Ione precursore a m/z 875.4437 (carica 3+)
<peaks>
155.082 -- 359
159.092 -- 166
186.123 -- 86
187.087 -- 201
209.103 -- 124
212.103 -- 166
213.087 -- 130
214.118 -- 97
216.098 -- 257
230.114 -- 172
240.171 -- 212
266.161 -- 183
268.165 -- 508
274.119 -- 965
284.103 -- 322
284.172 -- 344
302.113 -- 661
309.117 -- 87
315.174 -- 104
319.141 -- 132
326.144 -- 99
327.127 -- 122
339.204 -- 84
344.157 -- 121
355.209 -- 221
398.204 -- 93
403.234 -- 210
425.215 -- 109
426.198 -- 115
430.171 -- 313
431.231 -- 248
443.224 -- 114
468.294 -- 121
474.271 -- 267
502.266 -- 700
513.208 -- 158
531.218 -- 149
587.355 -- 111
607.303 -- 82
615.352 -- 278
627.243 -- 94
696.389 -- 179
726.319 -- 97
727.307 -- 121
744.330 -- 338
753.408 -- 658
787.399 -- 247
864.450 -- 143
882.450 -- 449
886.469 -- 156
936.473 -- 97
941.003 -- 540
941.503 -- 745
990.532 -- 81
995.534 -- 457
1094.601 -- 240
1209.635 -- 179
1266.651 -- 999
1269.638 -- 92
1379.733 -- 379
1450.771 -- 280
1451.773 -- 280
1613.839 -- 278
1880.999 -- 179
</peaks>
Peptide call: DWQTNVPGIYAIGDVIEGPMLAHK, secure
Theoretical neutral mass: 2623.3105 Da
Precursor mass error: -0.5 ppm
Share of listed intensity explained: 82%
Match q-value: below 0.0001
Protein match: Dihydrolipoyl dehydrogenase (lpdA, Q5LXD1)
Position in protein: 296-319
Species: Ruegeria pomeroyi
Neutral mass: 2623.309 Da
Residues the ladder does not order: D1-W2, P7-I9, P19-M20, H23-K24
Peaks accounted for:
<peaks>
155.082 -- 359 (PG internal)
159.092 -- 166 (imm. W)
186.123 -- 86 (NV-CO internal)
187.087 -- 201 (unassigned)
209.103 -- 124 (AH internal)
212.103 -- 166 (QT-H2O internal)
213.087 -- 130 (unassigned)
214.118 -- 97 (NV internal)
216.098 -- 257 (TN internal)
230.114 -- 172 (QT internal)
240.171 -- 212 (unassigned)
266.161 -- 183 (y2-H2O)
268.165 -- 508 (PGI internal)
274.119 -- 965 (a2)
284.103 -- 322 (b2-H2O)
284.172 -- 344 (y2)
302.113 -- 661 (b2)
309.117 -- 87 (unassigned)
315.174 -- 104 (unassigned)
319.141 -- 132 (unassigned)
326.144 -- 99 (QTN-H2O internal)
327.127 -- 122 (unassigned)
339.204 -- 84 (unassigned)
344.157 -- 121 (QTN internal)
355.209 -- 221 (y3)
398.204 -- 93 (unassigned)
403.234 -- 210 (unassigned)
425.215 -- 109 (unassigned)
426.198 -- 115 (unassigned)
430.171 -- 313 (b3)
431.231 -- 248 (PGIY internal)
443.224 -- 114 (QTNV internal)
468.294 -- 121 (y4)
474.271 -- 267 (unassigned)
502.266 -- 700 (PGIYA internal)
513.208 -- 158 (b4-H2O)
531.218 -- 149 (b4)
587.355 -- 111 (unassigned)
607.303 -- 82 (unassigned)
615.352 -- 278 (PGIYAI internal)
627.243 -- 94 (unassigned)
696.389 -- 179 (y6)
726.319 -- 97 (b6-H2O)
727.307 -- 121 (b6-NH3)
744.330 -- 338 (b6)
753.408 -- 658 (y7)
787.399 -- 247 (unassigned)
864.450 -- 143 (unassigned)
882.450 -- 449 (y8)
886.469 -- 156 (unassigned)
936.473 -- 97 (unassigned)
941.003 -- 540 (y18^2)
941.503 -- 745 (y18^2 isotope)
990.532 -- 81 (y19^2)
995.534 -- 457 (y9)
1094.601 -- 240 (y10)
1209.635 -- 179 (y11)
1266.651 -- 999 (y12)
1269.638 -- 92 (unassigned)
1379.733 -- 379 (y13)
1450.771 -- 280 (y14)
1451.773 -- 280 (y14 isotope)
1613.839 -- 278 (y15)
1880.999 -- 179 (y18)
</peaks>

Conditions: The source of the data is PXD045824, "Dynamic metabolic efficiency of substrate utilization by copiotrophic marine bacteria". Species in the dataset: Alteromonas macleodii and Ruegeria pomeroyi DSS-3. Sample details: strain: DSS-3; material: cells; medium: acetate. Cleavage enzyme: trypsin. Acquisition instrument: Orbitrap Fusion.